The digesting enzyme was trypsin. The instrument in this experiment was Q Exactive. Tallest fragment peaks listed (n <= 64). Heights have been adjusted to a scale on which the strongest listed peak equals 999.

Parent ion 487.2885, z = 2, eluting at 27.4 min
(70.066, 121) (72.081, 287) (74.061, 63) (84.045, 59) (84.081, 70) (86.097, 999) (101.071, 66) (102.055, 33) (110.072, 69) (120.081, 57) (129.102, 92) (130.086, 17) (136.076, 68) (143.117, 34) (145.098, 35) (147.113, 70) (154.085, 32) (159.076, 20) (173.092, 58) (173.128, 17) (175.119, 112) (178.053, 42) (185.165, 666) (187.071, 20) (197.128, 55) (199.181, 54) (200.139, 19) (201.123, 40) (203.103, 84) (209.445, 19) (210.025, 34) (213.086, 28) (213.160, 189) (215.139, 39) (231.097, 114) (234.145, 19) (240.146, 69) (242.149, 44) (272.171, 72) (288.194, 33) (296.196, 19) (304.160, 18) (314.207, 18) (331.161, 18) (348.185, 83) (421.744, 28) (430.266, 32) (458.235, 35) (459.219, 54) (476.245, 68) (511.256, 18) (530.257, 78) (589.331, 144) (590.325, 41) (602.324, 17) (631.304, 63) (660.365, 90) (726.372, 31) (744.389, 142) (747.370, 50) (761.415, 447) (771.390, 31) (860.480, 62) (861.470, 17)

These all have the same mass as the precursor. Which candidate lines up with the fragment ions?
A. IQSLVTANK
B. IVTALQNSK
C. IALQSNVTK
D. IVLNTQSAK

Pick B, IVTALQNSK. Matched fragment ions of the b and y series: 3 for A, 10 for B, 2 for C and 4 for D.

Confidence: 99%
Assigned peaks: 72.081 immonium V, 74.061 immonium T, 84.045 immonium Q-NH3, 84.081 immonium K-NH3, 86.097 immonium L/I, 101.071 immonium Q, 129.102 y1-H2O, 130.086 y1-NH3, 145.098 internal-TA-CO, 147.113 y1, 173.092 internal-TA, 173.128 internal-VT-CO, 185.165 a2, 201.123 internal-VT, 213.160 b2, 234.145 y2, 242.149 internal-LQ, 296.196 b3-H2O, 314.207 b3, 331.161 y3-NH3, 348.185 y3, 421.744 y8-H2O^2+, 458.235 y4-H2O, 459.219 y4-NH3, 476.245 y4, 589.331 y5, 660.365 y6, 744.389 y7-NH3, 761.415 y7, 860.480 y8